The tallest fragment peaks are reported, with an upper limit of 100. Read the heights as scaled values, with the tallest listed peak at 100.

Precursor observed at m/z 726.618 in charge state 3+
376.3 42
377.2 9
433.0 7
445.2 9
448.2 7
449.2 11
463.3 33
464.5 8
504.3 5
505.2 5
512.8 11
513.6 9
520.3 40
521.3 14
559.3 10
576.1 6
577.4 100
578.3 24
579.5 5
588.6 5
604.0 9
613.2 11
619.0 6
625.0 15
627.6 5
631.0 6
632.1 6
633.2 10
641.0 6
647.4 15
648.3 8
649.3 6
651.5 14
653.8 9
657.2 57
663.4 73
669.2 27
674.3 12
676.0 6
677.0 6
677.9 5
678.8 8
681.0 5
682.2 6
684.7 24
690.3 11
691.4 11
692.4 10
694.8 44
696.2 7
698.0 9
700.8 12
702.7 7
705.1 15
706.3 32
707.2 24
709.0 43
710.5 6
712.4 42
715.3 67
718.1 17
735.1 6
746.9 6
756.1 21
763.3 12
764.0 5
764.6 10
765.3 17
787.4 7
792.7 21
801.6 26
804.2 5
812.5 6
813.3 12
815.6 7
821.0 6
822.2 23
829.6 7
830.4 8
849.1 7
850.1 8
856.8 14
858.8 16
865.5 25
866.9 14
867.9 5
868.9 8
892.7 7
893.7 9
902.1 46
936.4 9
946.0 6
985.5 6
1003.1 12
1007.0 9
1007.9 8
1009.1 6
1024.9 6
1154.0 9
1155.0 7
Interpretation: (+42.01)-MDC(+57.02)SNGC(+57.02)SAEC(+57.02)TGEGGSK(+229.16)
Probability correct: 99%
Modifications: acetylation on the N-terminus, carbamidomethylation on C3, carbamidomethylation on C7, carbamidomethylation on C11 and a TMT 6/10/11-plex tag on K18; Elemental formula: C78[13C]4H133N24[15N]O36S4; Calculated monoisotopic mass: 2176.8332 Da; Intensity explained: 29%; Cleavages seen: 7 of 17; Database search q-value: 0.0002; Taxon: Homo sapiens
Peak assignments: y1 = 376.3, y2 = 463.3, y3 = 520.3, y4 = 577.4, y5 = 706.3, y15²⁺ = 865.5, y17²⁺ = 1003.1, b3 = 449.2, b16²⁺ = 858.8, b17²⁺ = 902.1, y4-H2O = 559.3, b5-NH3 = 633.2, y1 isotope = 377.2, y2 isotope = 464.5, y3 isotope = 521.3, y4 isotope = 578.3

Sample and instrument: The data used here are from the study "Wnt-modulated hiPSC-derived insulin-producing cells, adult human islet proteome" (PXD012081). The sample was obtained from Homo sapiens. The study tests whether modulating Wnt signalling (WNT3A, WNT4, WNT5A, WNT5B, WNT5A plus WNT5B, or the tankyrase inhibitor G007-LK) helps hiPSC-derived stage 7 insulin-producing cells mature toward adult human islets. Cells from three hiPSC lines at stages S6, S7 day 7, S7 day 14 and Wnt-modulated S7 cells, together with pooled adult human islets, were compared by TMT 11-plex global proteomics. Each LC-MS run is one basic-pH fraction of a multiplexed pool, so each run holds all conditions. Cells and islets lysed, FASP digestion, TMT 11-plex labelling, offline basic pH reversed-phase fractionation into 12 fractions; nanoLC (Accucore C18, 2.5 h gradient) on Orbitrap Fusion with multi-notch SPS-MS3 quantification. Recorded for this sample: run type: fraction series; material: hiPSC-derived pancreatic endocrine cells and adult pancreatic islets (mixed in TMT pool); extract: basic pH reversed-phase peptide fraction. The protease used was trypsin. Instrument: Orbitrap Fusion; fragmentation: CID. Expect fragment mass errors of up to 0.5 m/z.